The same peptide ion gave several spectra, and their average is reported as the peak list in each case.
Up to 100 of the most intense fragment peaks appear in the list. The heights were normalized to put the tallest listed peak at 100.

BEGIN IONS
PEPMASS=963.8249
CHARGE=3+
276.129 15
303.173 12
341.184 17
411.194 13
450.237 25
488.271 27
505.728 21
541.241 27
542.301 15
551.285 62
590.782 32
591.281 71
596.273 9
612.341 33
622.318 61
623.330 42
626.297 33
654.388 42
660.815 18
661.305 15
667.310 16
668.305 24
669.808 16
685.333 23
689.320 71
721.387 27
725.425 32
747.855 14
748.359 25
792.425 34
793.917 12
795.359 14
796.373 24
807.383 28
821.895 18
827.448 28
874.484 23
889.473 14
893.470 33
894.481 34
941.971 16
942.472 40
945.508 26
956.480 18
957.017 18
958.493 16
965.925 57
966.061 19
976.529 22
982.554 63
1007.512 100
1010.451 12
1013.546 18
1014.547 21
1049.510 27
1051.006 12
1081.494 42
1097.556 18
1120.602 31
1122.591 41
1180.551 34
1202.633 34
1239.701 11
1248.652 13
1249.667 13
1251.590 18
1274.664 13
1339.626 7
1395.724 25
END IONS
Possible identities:
* GPAGAGGAGAGASQAVASGVFQINTAVATFQR	confident
Mods: none | Bonds covered: 19 of 31 | Order taken from the database: G1-G6, G7-G9, G11-A12, S13-Q14, S18-V20, Q31-R32
Peak labels: y2 = 303.173, y3 = 450.237, y4 = 551.285, y5 = 622.318, y6 = 721.387, y7 = 792.425, y8 = 893.470, y9 = 1007.512, y10 = 1120.602, y11 = 1248.652, y12 = 1395.724, b6 = 411.194, b9 = 596.273, b10 = 667.310, b12 = 795.359, b14 = 1010.451, b15 = 1081.494, b16 = 1180.551, b17 = 1251.590, y5+i = 623.330, y8+i = 894.481, y11+i = 1249.667

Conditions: The sample under study is from Zea mays. Peptides were fragmented with CID.